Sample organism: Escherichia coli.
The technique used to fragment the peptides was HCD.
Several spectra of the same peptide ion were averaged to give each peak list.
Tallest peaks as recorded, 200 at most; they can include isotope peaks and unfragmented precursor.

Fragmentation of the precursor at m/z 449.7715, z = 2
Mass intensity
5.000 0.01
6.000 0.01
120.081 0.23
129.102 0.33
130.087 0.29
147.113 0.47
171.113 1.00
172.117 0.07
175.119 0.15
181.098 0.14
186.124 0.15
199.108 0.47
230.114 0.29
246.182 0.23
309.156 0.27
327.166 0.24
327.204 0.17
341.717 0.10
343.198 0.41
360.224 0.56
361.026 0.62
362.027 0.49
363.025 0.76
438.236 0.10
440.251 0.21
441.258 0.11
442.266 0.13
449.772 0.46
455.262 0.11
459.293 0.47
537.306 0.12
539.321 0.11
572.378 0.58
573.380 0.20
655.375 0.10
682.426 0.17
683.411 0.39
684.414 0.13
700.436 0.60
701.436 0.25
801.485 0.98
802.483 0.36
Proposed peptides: {"PTQLVNVK": 0.99}
Formula: C40H71N11O12
Bond coverage: 7 of 7
From protein: Penicillin-binding protein activator LpoA (lpoA, P45464)
Position in protein: 242-249
Fragment ions:
  171.113 a2
  801.485 y7
  700.436 y6
  572.378 y5
  360.224 y3
  147.113 y1
  199.108 b2
  459.293 y4
  449.772 parent(2+)
  343.198 y3-NH3
  683.411 y6-NH3
  802.483 y7+i
  129.102 y1-H2O
  130.087 y1-NH3
  230.114 internal TQ
  309.156 b3-H2O
  701.436 y6+i
  327.166 b3
  246.182 y2
  440.251 b4
  573.380 y5+i
  327.204 internal LVN
  181.098 b2-H2O
  442.266 y4-NH3
  684.414 y6-NH3+i
  455.262 internal QLVN
  441.258 b4+i
  539.321 b5
  172.117 a2+i